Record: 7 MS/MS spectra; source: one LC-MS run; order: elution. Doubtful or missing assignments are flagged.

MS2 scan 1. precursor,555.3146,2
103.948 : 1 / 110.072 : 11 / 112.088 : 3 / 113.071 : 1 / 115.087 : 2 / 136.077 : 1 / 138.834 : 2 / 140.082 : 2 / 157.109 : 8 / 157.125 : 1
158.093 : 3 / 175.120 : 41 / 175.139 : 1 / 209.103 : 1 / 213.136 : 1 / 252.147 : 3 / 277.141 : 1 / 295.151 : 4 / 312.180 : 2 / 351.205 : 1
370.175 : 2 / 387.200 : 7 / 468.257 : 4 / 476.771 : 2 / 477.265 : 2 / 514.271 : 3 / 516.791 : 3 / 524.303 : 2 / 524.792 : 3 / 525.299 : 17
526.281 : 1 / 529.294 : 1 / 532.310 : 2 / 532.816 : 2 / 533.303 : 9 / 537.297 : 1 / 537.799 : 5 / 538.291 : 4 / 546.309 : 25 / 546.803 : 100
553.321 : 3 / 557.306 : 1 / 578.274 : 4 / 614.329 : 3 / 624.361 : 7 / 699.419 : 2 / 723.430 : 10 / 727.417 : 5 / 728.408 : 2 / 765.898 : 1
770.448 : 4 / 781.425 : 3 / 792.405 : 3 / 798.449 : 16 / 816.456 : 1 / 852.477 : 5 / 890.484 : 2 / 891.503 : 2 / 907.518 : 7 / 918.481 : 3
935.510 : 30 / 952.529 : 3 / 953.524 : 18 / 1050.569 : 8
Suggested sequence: RATLDQIHR (strong)
Calculated mass: 1108.6101 Da | Cleavage: one end was not made by the enzyme
Marked peaks: immonium H (110.072), immonium R-NH3 (112.088), y1-H2O (157.109), y1-NH3 (158.093), y1 (175.120), y2-NH3 (295.151), y2 (312.180), b8(2+) (468.257), y8(2+) (477.265), p-H2O(2+) (546.309), p-NH3(2+) (546.803), y4 (553.321), b5 (557.306), y6 (781.425), b7 (798.449), a8 (907.518), b8-NH3 (918.481), b8 (935.510), y8 (953.524)

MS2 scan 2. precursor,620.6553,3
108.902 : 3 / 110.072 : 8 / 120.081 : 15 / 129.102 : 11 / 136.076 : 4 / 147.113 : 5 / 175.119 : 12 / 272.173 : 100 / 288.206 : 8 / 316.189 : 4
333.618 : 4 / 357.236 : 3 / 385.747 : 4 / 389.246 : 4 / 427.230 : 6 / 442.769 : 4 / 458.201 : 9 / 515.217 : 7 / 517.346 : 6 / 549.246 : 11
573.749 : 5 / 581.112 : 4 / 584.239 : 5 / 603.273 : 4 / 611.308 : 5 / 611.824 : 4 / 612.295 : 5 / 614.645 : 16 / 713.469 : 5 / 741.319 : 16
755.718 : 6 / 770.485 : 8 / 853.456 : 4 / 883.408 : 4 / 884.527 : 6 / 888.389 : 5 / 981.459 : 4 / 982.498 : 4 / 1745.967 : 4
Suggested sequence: RGEDGPEFSNGPVKITR isolated at M+1 (very strong)
Calculated mass: 1857.9333 Da
Marked peaks: immonium F (120.081), y1 (175.119), y6(2+) (357.236), y7(2+) (385.747), y3 (389.246), y8(2+) (442.769), b4 (458.201), b5 (515.217), y4 (517.346), b11(2+) (573.749), p-NH3(3+) (614.645), y6 (713.469), b7 (741.319), y7 (770.485), y8 (884.527), b8 (888.389)

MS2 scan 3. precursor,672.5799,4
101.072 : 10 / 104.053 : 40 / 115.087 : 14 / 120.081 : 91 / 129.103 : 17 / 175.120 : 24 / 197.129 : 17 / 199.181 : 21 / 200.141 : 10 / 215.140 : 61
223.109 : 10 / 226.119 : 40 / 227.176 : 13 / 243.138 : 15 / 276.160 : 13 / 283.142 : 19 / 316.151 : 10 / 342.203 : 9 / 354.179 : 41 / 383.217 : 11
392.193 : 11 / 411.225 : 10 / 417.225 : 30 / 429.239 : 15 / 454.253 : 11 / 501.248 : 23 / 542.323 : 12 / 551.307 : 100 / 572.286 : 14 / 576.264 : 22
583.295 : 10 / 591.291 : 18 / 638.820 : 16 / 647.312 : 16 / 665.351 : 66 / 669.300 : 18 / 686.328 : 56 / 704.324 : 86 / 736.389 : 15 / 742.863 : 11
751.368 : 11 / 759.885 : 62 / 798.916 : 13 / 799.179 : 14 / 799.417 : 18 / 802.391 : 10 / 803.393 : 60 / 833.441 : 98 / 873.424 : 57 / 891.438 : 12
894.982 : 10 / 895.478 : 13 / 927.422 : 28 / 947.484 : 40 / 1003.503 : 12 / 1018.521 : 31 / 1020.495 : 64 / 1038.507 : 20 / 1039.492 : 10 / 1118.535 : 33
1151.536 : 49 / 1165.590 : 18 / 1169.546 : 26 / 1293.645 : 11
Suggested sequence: ELAASHPNAFMPQQFANPANPAAHR (very strong)
Calculated mass: 2686.2823 Da | Cleavage: one end was not made by the enzyme
Marked peaks: immonium Q (101.072), immonium M (104.053), immonium F (120.081), y1 (175.120), a2 (215.140), int(PQ) (226.119), b2 (243.138), y5(2+) (276.160), int(PNA) (283.142), int(PQQ) (354.179), y3 (383.217), y8(2+) (417.225), y4 (454.253), y10-NH3(2+) (501.248), y5 (551.307), int(PQQFA) (572.286), y11(2+) (583.295), b6-H2O (591.291), y12-NH3(2+) (638.820), y6 (665.351), int(PQQFAN) (686.328), y7 (736.389), y14-NH3(2+) (751.368), y14(2+) (759.885), b8-H2O (802.391), y8 (833.441), b9-H2O (873.424), b9 (891.438), y9 (947.484), y10 (1018.521), b10-H2O (1020.495), b10 (1038.507), b11-H2O (1151.536), y11 (1165.590), b11 (1169.546), y12 (1293.645)

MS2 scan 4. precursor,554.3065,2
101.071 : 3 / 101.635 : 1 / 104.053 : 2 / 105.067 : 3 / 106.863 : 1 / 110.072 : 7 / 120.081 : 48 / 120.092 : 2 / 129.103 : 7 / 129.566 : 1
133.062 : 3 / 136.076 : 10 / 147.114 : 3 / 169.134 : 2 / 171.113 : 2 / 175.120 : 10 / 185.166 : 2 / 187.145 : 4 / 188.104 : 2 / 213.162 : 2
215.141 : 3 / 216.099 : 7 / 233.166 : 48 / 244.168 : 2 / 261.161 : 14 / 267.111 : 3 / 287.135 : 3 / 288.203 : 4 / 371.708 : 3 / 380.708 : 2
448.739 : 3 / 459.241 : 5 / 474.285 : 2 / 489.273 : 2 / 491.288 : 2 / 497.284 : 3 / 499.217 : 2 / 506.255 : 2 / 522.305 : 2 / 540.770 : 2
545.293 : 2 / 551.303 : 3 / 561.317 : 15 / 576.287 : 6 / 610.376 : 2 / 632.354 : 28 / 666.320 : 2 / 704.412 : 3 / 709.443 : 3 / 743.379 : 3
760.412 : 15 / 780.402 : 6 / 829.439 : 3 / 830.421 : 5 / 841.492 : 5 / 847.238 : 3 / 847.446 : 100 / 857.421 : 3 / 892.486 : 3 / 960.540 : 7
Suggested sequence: FLSQASWIR (very strong)
Calculated mass: 1106.5873 Da | Cleavage: one end was not made by the enzyme
Marked peaks: immonium Q (101.071), immonium F (120.081), y1 (175.120), int(SQ-CO) (188.104), int(SQ) (216.099), a2 (233.166), b2 (261.161), int(SQA) (287.135), y2 (288.203), y6-H2O(2+) (371.708), y6(2+) (380.708), y3 (474.285), p-H2O(2+) (545.293), y4 (561.317), y5 (632.354), y6 (760.412), y7-H2O (829.439), y7-NH3 (830.421), y7 (847.446)

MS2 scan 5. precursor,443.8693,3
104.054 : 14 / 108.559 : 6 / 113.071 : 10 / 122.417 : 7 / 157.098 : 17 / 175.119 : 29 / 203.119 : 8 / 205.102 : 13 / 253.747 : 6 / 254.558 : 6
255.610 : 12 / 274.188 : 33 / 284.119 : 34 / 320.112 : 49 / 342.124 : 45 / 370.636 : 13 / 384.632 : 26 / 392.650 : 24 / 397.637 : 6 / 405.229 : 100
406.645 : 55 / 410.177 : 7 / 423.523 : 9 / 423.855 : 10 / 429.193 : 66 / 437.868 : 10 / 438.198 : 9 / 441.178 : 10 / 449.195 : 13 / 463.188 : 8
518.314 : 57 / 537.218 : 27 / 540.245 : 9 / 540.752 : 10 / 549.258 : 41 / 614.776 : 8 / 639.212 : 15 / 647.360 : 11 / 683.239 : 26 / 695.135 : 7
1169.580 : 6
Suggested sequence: TMSLPDELMVR + a calcium ion in place of two protons (+37.947 Da) (site open) (strong)
Marked peaks: immonium M (104.054), y1 (175.119), y3(2+) (203.119), a2 (205.102), y2 (274.188), y3 (405.229), p-H2O(3+) (437.868), p-NH3(3+) (438.198), y7(2+) (449.195), y4 (518.314), y9-H2O(2+) (540.245), y9(2+) (549.258), y10(2+) (614.776), y5 (647.360), b6 (683.239)

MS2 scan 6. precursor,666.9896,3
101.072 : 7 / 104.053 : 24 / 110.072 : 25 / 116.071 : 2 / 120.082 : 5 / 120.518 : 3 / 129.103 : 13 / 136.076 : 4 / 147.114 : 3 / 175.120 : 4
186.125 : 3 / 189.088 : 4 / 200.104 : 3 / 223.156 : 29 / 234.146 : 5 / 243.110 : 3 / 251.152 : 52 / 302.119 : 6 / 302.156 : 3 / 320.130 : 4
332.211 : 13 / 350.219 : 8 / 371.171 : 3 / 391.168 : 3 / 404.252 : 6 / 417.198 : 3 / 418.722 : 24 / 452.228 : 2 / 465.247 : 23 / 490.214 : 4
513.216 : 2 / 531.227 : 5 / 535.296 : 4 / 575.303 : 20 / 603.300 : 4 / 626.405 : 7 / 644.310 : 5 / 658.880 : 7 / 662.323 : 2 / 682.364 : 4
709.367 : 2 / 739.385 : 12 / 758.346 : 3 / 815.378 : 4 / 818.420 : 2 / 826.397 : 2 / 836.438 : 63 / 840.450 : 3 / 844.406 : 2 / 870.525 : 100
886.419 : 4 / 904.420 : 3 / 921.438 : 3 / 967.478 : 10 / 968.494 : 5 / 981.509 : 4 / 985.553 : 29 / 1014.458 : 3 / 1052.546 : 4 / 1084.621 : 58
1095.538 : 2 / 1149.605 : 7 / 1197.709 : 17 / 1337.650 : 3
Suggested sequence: STMAGTIGGGAQMPGFMGISK (very strong)
Calculated mass: 1997.9373 Da | Cleavage: one end was not made by the enzyme
Marked peaks: immonium Q (101.072), immonium M (104.053), immonium F (120.082), y1-H2O (129.103), y1 (147.114), b2 (189.088), y2 (234.146), int(GGGA) (243.110), b3-H2O (302.119), int(MGI) (302.156), b3 (320.130), b4 (391.168), y4 (404.252), y8(2+) (418.722), int(PGFMG) (490.214), b6-H2O (531.227), y5 (535.296), y12-H2O(2+) (603.300), b7-H2O (644.310), b7 (662.323), y6 (682.364), y7 (739.385), b10-H2O (815.378), y8-H2O (818.420), y8 (836.438), b11-H2O (886.419), b11 (904.420), y9 (967.478), y10 (1095.538), y14 (1337.650)

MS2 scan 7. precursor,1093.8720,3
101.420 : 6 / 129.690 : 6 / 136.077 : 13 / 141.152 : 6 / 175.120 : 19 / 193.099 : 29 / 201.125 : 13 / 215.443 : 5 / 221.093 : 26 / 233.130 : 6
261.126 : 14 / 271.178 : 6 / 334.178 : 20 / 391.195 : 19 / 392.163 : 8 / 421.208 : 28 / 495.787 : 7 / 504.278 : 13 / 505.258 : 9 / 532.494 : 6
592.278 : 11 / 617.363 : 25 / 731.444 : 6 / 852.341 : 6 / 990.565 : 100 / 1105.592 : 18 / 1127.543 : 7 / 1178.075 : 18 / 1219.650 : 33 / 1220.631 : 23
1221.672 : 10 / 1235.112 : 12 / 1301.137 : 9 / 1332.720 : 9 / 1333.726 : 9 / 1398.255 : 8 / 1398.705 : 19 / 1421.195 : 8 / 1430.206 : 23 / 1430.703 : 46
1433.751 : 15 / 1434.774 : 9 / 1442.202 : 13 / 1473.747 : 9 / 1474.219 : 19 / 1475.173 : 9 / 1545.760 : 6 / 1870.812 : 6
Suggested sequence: no confident match

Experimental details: Organism(s): Desulfofundulus sp. TPOSR. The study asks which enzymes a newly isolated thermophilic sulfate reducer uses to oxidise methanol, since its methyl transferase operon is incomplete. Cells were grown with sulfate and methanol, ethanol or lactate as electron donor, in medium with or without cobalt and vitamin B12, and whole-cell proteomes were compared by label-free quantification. The enzyme used for digestion was trypsin. Spectra from Orbitrap Exploris 480, fragmentation method HCD.